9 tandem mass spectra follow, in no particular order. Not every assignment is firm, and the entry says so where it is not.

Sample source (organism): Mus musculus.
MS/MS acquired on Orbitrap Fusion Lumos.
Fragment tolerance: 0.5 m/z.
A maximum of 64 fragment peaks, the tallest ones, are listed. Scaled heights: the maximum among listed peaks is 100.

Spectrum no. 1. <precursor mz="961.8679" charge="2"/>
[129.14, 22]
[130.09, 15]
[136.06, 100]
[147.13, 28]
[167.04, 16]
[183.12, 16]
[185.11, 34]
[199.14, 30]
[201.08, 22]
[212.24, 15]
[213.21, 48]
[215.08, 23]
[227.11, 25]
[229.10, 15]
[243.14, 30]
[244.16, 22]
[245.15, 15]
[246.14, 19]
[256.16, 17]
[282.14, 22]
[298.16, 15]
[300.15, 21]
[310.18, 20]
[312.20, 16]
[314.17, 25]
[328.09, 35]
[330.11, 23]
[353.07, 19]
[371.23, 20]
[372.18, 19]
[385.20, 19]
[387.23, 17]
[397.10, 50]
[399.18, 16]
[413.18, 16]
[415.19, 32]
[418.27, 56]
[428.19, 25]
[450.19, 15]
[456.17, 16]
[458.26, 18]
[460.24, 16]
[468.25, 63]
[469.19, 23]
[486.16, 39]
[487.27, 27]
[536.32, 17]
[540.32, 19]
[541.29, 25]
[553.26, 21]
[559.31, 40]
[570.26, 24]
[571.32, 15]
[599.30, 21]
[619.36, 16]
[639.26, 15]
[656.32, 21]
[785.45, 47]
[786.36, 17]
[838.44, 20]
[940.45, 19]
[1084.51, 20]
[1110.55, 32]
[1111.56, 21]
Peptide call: DPDSALGISDGET(ph)S(ph)PSSK
P(correct): 80%
Other candidates: DPDSALGIS(ph)DGETS(ph)PSSK - 15%
Source protein: Cordon-bleu protein-like 1 (Cobll1, Q3UMF0)
Location: 538-555
Ions assigned for the first candidate:
[129.14, 22] "y1-H2O"
[130.09, 15] "n/a"
[136.06, 100] "n/a"
[147.13, 28] "y1"
[167.04, 16] "n/a"
[183.12, 16] "n/a"
[185.11, 34] "a2"
[199.14, 30] "n/a"
[201.08, 22] "n/a"
[212.24, 15] "n/a"
[213.21, 48] "b2"
[215.08, 23] "n/a"
[227.11, 25] "n/a"
[229.10, 15] "n/a"
[243.14, 30] "n/a"
[244.16, 22] "n/a"
[245.15, 15] "n/a"
[246.14, 19] "n/a"
[256.16, 17] "n/a"
[282.14, 22] "n/a"
[298.16, 15] "n/a"
[300.15, 21] "a3"
[310.18, 20] "b3-H2O"
[312.20, 16] "n/a"
[314.17, 25] "n/a"
[328.09, 35] "b3"
[330.11, 23] "n/a"
[353.07, 19] "n/a"
[371.23, 20] "n/a"
[372.18, 19] "n/a"
[385.20, 19] "n/a"
[387.23, 17] "a4"
[397.10, 50] "b4-H2O"
[399.18, 16] "n/a"
[413.18, 16] "n/a"
[415.19, 32] "b4"
[418.27, 56] "y4"
[428.19, 25] "n/a"
[450.19, 15] "n/a"
[456.17, 16] "n/a"
[458.26, 18] "a5"
[460.24, 16] "n/a"
[468.25, 63] "b5-H2O"
[469.19, 23] "b5-H2O isotope"
[486.16, 39] "b5"
[487.27, 27] "n/a"
[536.32, 17] "n/a"
[540.32, 19] "n/a"
[541.29, 25] "n/a"
[553.26, 21] "n/a"
[559.31, 40] "n/a"
[570.26, 24] "n/a"
[571.32, 15] "n/a"
[599.30, 21] "b6"
[619.36, 16] "n/a"
[639.26, 15] "n/a"
[656.32, 21] "b7"
[785.45, 47] "n/a"
[786.36, 17] "n/a"
[838.44, 20] "b9-H2O"
[940.45, 19] "n/a"
[1084.51, 20] "n/a"
[1110.55, 32] "n/a"
[1111.56, 21] "n/a"

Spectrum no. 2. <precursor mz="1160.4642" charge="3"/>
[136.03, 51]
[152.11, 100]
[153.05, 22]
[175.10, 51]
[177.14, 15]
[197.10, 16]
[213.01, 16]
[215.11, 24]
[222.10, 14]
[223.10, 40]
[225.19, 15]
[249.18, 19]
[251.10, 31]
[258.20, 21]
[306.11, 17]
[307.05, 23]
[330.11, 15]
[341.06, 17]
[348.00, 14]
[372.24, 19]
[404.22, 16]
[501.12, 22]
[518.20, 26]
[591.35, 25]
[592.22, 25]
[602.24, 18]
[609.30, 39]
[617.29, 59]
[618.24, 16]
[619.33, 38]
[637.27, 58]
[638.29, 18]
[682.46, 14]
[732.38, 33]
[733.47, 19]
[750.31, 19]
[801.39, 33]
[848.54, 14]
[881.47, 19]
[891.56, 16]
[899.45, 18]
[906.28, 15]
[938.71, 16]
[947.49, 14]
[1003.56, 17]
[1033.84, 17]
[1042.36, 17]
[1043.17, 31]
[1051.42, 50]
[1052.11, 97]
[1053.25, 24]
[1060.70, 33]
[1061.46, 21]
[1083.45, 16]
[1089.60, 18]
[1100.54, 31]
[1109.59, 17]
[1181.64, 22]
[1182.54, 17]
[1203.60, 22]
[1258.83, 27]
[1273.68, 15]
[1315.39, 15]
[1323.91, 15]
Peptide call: no confident match

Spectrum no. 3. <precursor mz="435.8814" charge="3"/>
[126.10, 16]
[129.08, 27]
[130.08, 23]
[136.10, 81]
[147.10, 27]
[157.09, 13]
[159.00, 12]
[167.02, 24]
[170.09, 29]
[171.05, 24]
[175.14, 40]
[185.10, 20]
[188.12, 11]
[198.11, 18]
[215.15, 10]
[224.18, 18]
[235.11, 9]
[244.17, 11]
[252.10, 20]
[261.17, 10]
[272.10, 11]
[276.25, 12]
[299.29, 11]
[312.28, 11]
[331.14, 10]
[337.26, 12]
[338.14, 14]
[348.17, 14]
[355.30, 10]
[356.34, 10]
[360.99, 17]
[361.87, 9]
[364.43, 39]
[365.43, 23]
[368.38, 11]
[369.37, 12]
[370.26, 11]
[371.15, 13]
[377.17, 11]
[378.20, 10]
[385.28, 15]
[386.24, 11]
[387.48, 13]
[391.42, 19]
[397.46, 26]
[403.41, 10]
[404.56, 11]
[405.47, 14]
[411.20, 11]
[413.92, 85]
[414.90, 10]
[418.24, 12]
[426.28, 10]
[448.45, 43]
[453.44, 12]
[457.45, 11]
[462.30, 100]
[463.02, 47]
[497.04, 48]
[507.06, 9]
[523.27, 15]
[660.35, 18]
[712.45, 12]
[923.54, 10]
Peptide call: no reliable match

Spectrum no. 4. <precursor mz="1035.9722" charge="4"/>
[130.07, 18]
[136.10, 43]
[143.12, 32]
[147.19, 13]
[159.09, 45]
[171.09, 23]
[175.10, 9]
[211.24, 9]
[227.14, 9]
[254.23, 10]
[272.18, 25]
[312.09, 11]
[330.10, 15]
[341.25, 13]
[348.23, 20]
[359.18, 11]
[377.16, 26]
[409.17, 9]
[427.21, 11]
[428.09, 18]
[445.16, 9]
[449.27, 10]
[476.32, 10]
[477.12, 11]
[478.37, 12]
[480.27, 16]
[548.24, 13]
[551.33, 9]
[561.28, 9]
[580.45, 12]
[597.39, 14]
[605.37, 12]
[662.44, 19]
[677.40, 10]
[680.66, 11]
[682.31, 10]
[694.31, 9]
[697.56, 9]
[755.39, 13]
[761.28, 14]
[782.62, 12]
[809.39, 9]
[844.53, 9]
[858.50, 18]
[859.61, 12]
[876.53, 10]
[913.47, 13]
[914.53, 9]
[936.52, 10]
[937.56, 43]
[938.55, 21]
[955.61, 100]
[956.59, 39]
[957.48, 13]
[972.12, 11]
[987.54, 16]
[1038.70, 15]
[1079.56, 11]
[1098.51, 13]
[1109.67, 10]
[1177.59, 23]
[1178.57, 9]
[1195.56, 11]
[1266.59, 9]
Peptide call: no confident match

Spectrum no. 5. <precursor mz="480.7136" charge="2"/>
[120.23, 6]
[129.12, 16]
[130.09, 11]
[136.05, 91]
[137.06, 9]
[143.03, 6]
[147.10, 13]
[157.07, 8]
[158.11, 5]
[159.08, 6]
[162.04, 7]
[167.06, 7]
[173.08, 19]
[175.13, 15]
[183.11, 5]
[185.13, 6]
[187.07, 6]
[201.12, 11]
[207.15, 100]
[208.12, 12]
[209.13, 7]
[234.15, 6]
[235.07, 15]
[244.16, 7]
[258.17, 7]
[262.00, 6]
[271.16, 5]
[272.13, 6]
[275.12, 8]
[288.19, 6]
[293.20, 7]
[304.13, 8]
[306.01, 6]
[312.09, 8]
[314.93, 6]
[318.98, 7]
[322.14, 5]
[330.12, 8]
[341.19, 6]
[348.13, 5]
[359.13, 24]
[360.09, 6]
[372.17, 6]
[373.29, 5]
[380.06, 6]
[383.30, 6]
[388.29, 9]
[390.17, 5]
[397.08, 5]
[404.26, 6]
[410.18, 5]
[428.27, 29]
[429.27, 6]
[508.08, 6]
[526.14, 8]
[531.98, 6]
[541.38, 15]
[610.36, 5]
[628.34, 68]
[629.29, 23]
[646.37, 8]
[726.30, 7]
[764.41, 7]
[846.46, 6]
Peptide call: SFSIS(ph)PSR
P(correct): 95%
Mass error: +1.3 ppm
Matched intensity: 48%
Source protein: Protein SON (Son, Q9QX47)
Location: 1973-1980
Ions assigned:
[120.23, 6] "n/a"
[129.12, 16] "n/a"
[130.09, 11] "n/a"
[136.05, 91] "n/a"
[137.06, 9] "n/a"
[143.03, 6] "n/a"
[147.10, 13] "n/a"
[157.07, 8] "y1-H2O"
[158.11, 5] "n/a"
[159.08, 6] "n/a"
[162.04, 7] "n/a"
[167.06, 7] "n/a"
[173.08, 19] "n/a"
[175.13, 15] "y1"
[183.11, 5] "n/a"
[185.13, 6] "n/a"
[187.07, 6] "n/a"
[201.12, 11] "n/a"
[207.15, 100] "a2"
[208.12, 12] "n/a"
[209.13, 7] "n/a"
[234.15, 6] "n/a"
[235.07, 15] "b2"
[244.16, 7] "y2-H2O"
[258.17, 7] "n/a"
[262.00, 6] "y2"
[271.16, 5] "n/a"
[272.13, 6] "n/a"
[275.12, 8] "n/a"
[288.19, 6] "n/a"
[293.20, 7] "n/a"
[304.13, 8] "b3-H2O"
[306.01, 6] "n/a"
[312.09, 8] "n/a"
[314.93, 6] "n/a"
[318.98, 7] "n/a"
[322.14, 5] "b3"
[330.12, 8] "n/a"
[341.19, 6] "y3-H2O"
[348.13, 5] "n/a"
[359.13, 24] "y3"
[360.09, 6] "y3 isotope"
[372.17, 6] "n/a"
[373.29, 5] "n/a"
[380.06, 6] "n/a"
[383.30, 6] "n/a"
[388.29, 9] "y7-H3PO4++"
[390.17, 5] "n/a"
[397.08, 5] "n/a"
[404.26, 6] "n/a"
[410.18, 5] "n/a"
[428.27, 29] "y4-H3PO4"
[429.27, 6] "y4-H3PO4 isotope"
[508.08, 6] "y4-H2O"
[526.14, 8] "y4"
[531.98, 6] "n/a"
[541.38, 15] "y5-H3PO4"
[610.36, 5] "n/a"
[628.34, 68] "y6-H3PO4"
[629.29, 23] "y6-H3PO4 isotope"
[646.37, 8] "n/a"
[726.30, 7] "y6"
[764.41, 7] "n/a"
[846.46, 6] "n/a"

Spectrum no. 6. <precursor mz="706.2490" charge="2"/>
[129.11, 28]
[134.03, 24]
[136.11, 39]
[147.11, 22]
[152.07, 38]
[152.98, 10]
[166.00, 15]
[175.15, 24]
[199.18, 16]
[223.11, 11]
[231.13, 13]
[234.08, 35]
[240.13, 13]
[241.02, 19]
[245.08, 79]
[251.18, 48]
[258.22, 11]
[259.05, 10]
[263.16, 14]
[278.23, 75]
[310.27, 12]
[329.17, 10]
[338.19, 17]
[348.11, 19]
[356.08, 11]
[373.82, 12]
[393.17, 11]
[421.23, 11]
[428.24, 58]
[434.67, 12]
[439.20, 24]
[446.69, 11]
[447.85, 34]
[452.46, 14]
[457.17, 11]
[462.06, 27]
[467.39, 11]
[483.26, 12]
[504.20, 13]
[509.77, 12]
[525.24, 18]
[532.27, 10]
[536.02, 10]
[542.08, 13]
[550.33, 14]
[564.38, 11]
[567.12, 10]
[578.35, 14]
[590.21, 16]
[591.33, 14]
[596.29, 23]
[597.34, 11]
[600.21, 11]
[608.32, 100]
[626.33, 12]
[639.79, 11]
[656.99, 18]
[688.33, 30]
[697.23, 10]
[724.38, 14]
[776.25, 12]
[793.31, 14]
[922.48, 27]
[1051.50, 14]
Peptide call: IHSEEQS(ph)EEED
P(correct): 99%
Mass error: +0.7 ppm
Matched intensity: 31%
Source protein: Zinc finger protein 37 (Zfp37, P17141)
Location: 584-594
Ions assigned:
[129.11, 28] "n/a"
[134.03, 24] "y1"
[136.11, 39] "n/a"
[147.11, 22] "n/a"
[152.07, 38] "n/a"
[152.98, 10] "n/a"
[166.00, 15] "n/a"
[175.15, 24] "n/a"
[199.18, 16] "n/a"
[223.11, 11] "a2"
[231.13, 13] "n/a"
[234.08, 35] "n/a"
[240.13, 13] "n/a"
[241.02, 19] "n/a"
[245.08, 79] "y2-H2O"
[251.18, 48] "b2"
[258.22, 11] "n/a"
[259.05, 10] "n/a"
[263.16, 14] "y2"
[278.23, 75] "n/a"
[310.27, 12] "a3"
[329.17, 10] "n/a"
[338.19, 17] "b3"
[348.11, 19] "n/a"
[356.08, 11] "n/a"
[373.82, 12] "n/a"
[393.17, 11] "n/a"
[421.23, 11] "n/a"
[428.24, 58] "n/a"
[434.67, 12] "n/a"
[439.20, 24] "a4"
[446.69, 11] "n/a"
[447.85, 34] "n/a"
[452.46, 14] "n/a"
[457.17, 11] "n/a"
[462.06, 27] "n/a"
[467.39, 11] "b4"
[483.26, 12] "n/a"
[504.20, 13] "n/a"
[509.77, 12] "n/a"
[525.24, 18] "n/a"
[532.27, 10] "n/a"
[536.02, 10] "n/a"
[542.08, 13] "n/a"
[550.33, 14] "n/a"
[564.38, 11] "n/a"
[567.12, 10] "n/a"
[578.35, 14] "b5-H2O"
[590.21, 16] "y5-H3PO4"
[591.33, 14] "n/a"
[596.29, 23] "b5"
[597.34, 11] "b5 isotope"
[600.21, 11] "n/a"
[608.32, 100] "n/a"
[626.33, 12] "n/a"
[639.79, 11] "n/a"
[656.99, 18] "n/a"
[688.33, 30] "y5"
[697.23, 10] "p-H2O++"
[724.38, 14] "b6"
[776.25, 12] "n/a"
[793.31, 14] "b7-H3PO4"
[922.48, 27] "b8-H3PO4"
[1051.50, 14] "b9-H3PO4"

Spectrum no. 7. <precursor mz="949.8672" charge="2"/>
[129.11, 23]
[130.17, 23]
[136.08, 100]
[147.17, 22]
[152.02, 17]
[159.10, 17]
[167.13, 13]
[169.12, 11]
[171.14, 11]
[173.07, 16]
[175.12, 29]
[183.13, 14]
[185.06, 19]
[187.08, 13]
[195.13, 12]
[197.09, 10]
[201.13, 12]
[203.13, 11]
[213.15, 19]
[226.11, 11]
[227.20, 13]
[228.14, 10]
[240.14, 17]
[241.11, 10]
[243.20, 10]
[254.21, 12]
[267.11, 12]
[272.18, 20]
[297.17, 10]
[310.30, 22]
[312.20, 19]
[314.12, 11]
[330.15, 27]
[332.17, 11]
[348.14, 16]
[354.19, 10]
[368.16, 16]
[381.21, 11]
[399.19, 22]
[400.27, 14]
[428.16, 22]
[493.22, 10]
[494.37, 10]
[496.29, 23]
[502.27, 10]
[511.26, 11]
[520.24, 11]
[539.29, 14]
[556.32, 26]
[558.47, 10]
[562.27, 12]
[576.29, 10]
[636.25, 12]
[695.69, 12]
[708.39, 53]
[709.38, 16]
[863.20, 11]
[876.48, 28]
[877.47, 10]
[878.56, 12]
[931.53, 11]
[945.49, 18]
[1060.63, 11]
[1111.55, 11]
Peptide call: TTSTSNPS(ph)S(ph)PAPDWYK
P(correct): 25%
Other candidates: TTSTS(ph)NPSS(ph)PAPDWYK - 25%; TTST(ph)SNPSS(ph)PAPDWYK - 20%; TTS(ph)TSNPSS(ph)PAPDWYK - 15%
Source protein: Transcriptional regulator ATRX (Atrx, Q61687)
Location: 1971-1986
Ions assigned for the first candidate:
[129.11, 23] "y1-H2O"
[130.17, 23] "n/a"
[136.08, 100] "immonium Y"
[147.17, 22] "y1"
[152.02, 17] "n/a"
[159.10, 17] "immonium W"
[167.13, 13] "n/a"
[169.12, 11] "n/a"
[171.14, 11] "n/a"
[173.07, 16] "n/a"
[175.12, 29] "a2"
[183.13, 14] "n/a"
[185.06, 19] "b2-H2O"
[187.08, 13] "n/a"
[195.13, 12] "n/a"
[197.09, 10] "n/a"
[201.13, 12] "n/a"
[203.13, 11] "b2"
[213.15, 19] "n/a"
[226.11, 11] "n/a"
[227.20, 13] "n/a"
[228.14, 10] "n/a"
[240.14, 17] "n/a"
[241.11, 10] "n/a"
[243.20, 10] "n/a"
[254.21, 12] "n/a"
[267.11, 12] "n/a"
[272.18, 20] "b3-H2O"
[297.17, 10] "n/a"
[310.30, 22] "y2"
[312.20, 19] "n/a"
[314.12, 11] "n/a"
[330.15, 27] "n/a"
[332.17, 11] "n/a"
[348.14, 16] "n/a"
[354.19, 10] "n/a"
[368.16, 16] "n/a"
[381.21, 11] "n/a"
[399.19, 22] "n/a"
[400.27, 14] "n/a"
[428.16, 22] "n/a"
[493.22, 10] "n/a"
[494.37, 10] "n/a"
[496.29, 23] "y3"
[502.27, 10] "n/a"
[511.26, 11] "n/a"
[520.24, 11] "n/a"
[539.29, 14] "n/a"
[556.32, 26] "n/a"
[558.47, 10] "n/a"
[562.27, 12] "n/a"
[576.29, 10] "n/a"
[636.25, 12] "n/a"
[695.69, 12] "n/a"
[708.39, 53] "y5"
[709.38, 16] "y5 isotope"
[863.20, 11] "n/a"
[876.48, 28] "y7"
[877.47, 10] "y7 isotope"
[878.56, 12] "n/a"
[931.53, 11] "n/a"
[945.49, 18] "y8-H3PO4"
[1060.63, 11] "n/a"
[1111.55, 11] "n/a"

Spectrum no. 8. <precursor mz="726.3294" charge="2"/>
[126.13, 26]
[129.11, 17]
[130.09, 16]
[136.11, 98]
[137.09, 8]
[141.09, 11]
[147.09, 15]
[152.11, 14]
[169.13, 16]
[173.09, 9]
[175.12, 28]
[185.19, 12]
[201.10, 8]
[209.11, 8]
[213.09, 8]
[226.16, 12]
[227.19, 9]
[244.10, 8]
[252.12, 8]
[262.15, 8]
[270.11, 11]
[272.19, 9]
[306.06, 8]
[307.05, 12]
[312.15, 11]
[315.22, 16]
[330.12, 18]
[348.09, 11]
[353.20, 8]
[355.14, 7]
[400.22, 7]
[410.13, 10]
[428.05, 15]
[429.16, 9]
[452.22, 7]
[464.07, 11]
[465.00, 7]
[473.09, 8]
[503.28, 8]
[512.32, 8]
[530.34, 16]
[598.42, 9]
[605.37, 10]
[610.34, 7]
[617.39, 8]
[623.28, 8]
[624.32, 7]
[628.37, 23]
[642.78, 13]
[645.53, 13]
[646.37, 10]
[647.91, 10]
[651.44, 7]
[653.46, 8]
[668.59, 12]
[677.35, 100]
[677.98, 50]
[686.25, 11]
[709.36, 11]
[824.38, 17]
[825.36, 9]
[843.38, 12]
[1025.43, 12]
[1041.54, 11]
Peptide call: S(ph)RSPSPDDILER
P(correct): 50%
Other candidates: SRS(ph)PSPDDILER - 40%
Source protein: Serine/threonine-protein kinase PRP4 homolog (Prp4k, Q61136)
Location: 576-587
Ions assigned for the first candidate:
[126.13, 26] "n/a"
[129.11, 17] "n/a"
[130.09, 16] "n/a"
[136.11, 98] "n/a"
[137.09, 8] "n/a"
[141.09, 11] "n/a"
[147.09, 15] "n/a"
[152.11, 14] "n/a"
[169.13, 16] "n/a"
[173.09, 9] "n/a"
[175.12, 28] "y1"
[185.19, 12] "n/a"
[201.10, 8] "n/a"
[209.11, 8] "n/a"
[213.09, 8] "n/a"
[226.16, 12] "b2-H3PO4"
[227.19, 9] "n/a"
[244.10, 8] "n/a"
[252.12, 8] "n/a"
[262.15, 8] "n/a"
[270.11, 11] "n/a"
[272.19, 9] "n/a"
[306.06, 8] "b2-H2O"
[307.05, 12] "b2-NH3"
[312.15, 11] "n/a"
[315.22, 16] "n/a"
[330.12, 18] "n/a"
[348.09, 11] "n/a"
[353.20, 8] "n/a"
[355.14, 7] "b7-H3PO4++"
[400.22, 7] "y3-NH3"
[410.13, 10] "b4-H3PO4"
[428.05, 15] "n/a"
[429.16, 9] "n/a"
[452.22, 7] "n/a"
[464.07, 11] "n/a"
[465.00, 7] "n/a"
[473.09, 8] "y8++"
[503.28, 8] "n/a"
[512.32, 8] "n/a"
[530.34, 16] "y4"
[598.42, 9] "n/a"
[605.37, 10] "n/a"
[610.34, 7] "n/a"
[617.39, 8] "n/a"
[623.28, 8] "n/a"
[624.32, 7] "n/a"
[628.37, 23] "y5-NH3"
[642.78, 13] "n/a"
[645.53, 13] "y5"
[646.37, 10] "n/a"
[647.91, 10] "n/a"
[651.44, 7] "n/a"
[653.46, 8] "n/a"
[668.59, 12] "n/a"
[677.35, 100] "p-H3PO4++"
[677.98, 50] "n/a"
[686.25, 11] "n/a"
[709.36, 11] "b7-H3PO4"
[824.38, 17] "b8-H3PO4"
[825.36, 9] "b8-H3PO4 isotope"
[843.38, 12] "n/a"
[1025.43, 12] "n/a"
[1041.54, 11] "y9"

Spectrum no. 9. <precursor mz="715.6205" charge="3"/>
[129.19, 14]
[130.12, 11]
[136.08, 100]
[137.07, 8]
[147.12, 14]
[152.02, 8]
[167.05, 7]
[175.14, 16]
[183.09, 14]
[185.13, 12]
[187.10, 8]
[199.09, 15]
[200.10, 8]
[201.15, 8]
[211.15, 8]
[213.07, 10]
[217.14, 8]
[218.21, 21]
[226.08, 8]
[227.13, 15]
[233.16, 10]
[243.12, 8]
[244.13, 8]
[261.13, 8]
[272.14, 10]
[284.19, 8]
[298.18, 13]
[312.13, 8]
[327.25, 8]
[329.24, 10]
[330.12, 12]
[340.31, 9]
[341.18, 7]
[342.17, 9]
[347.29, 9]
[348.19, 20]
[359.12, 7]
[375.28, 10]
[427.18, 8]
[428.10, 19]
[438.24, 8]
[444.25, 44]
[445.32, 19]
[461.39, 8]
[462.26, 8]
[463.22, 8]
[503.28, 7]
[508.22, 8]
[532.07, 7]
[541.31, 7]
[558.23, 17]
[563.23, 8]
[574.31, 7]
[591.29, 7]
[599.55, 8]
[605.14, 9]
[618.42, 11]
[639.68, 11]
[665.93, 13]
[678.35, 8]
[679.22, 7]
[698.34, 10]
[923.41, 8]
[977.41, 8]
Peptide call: unassigned